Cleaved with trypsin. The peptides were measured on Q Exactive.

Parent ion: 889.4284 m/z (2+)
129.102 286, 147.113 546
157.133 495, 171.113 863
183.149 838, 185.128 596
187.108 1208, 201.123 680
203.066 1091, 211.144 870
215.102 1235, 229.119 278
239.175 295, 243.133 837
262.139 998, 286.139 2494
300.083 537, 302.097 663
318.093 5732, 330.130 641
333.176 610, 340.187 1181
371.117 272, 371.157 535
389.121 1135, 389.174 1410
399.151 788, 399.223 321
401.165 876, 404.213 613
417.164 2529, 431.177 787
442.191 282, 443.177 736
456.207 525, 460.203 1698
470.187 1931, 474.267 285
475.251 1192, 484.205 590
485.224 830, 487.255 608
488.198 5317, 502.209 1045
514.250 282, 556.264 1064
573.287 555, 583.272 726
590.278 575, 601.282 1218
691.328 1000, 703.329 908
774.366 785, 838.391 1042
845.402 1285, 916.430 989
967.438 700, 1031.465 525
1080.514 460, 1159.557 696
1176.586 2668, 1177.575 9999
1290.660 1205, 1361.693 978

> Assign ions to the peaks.
- y1, 147.113
- y2, 262.139
- y3, 333.176
- y4, 404.213
- y5, 475.251
- y6, 590.278
- y7, 691.328
- y8, 838.391
- y9, 967.438
- y10, 1080.514
- y11, 1177.575
- y12, 1290.660
- y13, 1361.693
- b2, 203.066
- b3, 318.093
- b4, 417.164
- b5, 488.198
- b6, 601.282
- y1-H2O, 129.102
- y11-H2O, 1159.557
- b3-H2O, 300.083
- b4-H2O, 399.151
- b5-H2O, 470.187
- b6-H2O, 583.272
- a5, 460.203
- a6, 573.287
- internal AL-CO, 157.133
- internal VA, 171.113
- internal LP-CO, 183.149
- internal AL, 185.128
- internal DV-CO, 187.108
- internal LP, 211.144
- internal DV, 215.102
- internal LE, 243.133
- internal DVA, 286.139
- internal DDV, 330.130
- internal PLE, 340.187
- internal DVAL, 399.223
- internal DDVA, 401.165
- internal PLEF, 487.255
- internal PLEFTD, 703.329

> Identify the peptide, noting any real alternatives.
SDDVALPLEFTDAAAN(+0.98)K
Match confidence: 0.99